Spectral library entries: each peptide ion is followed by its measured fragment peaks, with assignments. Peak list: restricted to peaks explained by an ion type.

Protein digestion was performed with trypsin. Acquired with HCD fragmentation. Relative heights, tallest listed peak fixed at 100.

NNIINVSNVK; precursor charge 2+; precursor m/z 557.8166
- [129.10] 61 y1-H2O
- [130.09] 25 y1-NH3
- [147.11] 36 y1
- [184.07] 29 int. SN-H2O
- [186.12] 12 int. NV-CO
- [200.14] 24 int. NI-CO
- [201.10] 11 a2
- [202.08] 7 int. SN
- [211.08] 7 b2-H2O
- [212.07] 35 b2-NH3
- [214.12] 8 int. NV
- [228.14] 19 int. NI
- [229.09] 100 b2
- [283.14] 8 int. NVS-H2O
- [301.15] 7 int. NVS
- [325.15] 11 b3-NH3
- [342.18] 35 b3
- [360.23] 9 y3
- [447.26] 31 y4
- [546.33] 14 y5
- [660.37] 51 y6
- [756.43] 15 y7-NH3
- [773.45] 77 y7
- [886.55] 21 y8
How sure: 99%

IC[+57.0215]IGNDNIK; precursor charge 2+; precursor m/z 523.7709
- [129.10] 100 y1-H2O
- [130.09] 36 y1-NH3
- [133.04] 17 imm. C(cam)
- [147.11] 91 y1
- [246.13] 57 a2
- [274.12] 55 b2
- [400.18] 11 int. IGND
- [660.33] 87 y6
- [769.34] 11 b7-H2O
- [773.42] 78 y7
- [933.45] 36 y8
How sure: 99%

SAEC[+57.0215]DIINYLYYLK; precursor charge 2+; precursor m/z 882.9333
- [159.08] 77 b2
- [201.09] 20 int. AE
- [228.13] 22 int. IN
- [229.12] 18 int. DI
- [260.20] 46 y2
- [276.07] 37 int. C[+57.0215]D
- [278.11] 24 int. NY
- [288.12] 42 b3
- [387.10] 51 int. EC[+57.0215]D-H2O
- [389.15] 31 int. C[+57.0215]DI
- [391.20] 49 int. INY
- [405.11] 30 int. EC[+57.0215]D
- [423.26] 55 y3
- [440.22] 33 int. YLY
- [554.26] 20 int. NYLY
- [563.18] 42 b5
- [586.32] 72 y4
- [699.42] 42 y5
- [862.47] 44 y6
- [976.52] 82 y7
- [1089.60] 100 y8
- [1317.71] 45 y10
- [1477.73] 39 y11
How sure: 99%

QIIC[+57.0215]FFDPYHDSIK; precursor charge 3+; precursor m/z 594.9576
- [214.16] 62 a2
- [224.14] 18 b2-H2O
- [242.15] 11 b2
- [260.20] 12 y2
- [337.23] 10 b3-H2O
- [347.23] 10 y3
- [430.22] 48 y7 2+
- [455.18] 10 int. C[+57.0215]FF
- [462.26] 14 y4
- [487.74] 10 y8 2+
- [497.25] 20 b4-H2O
- [513.21] 14 int. DPYH
- [570.20] 12 int. C[+57.0215]FFD
- [599.31] 32 y5
- [634.80] 8 y10 2+
- [644.33] 21 b5-H2O
- [714.82] 12 y11 2+
- [762.38] 23 y6
- [859.43] 100 y7
- [906.42] 24 b7-H2O
- [974.46] 28 y8
- [1121.52] 24 y9
How sure: 99%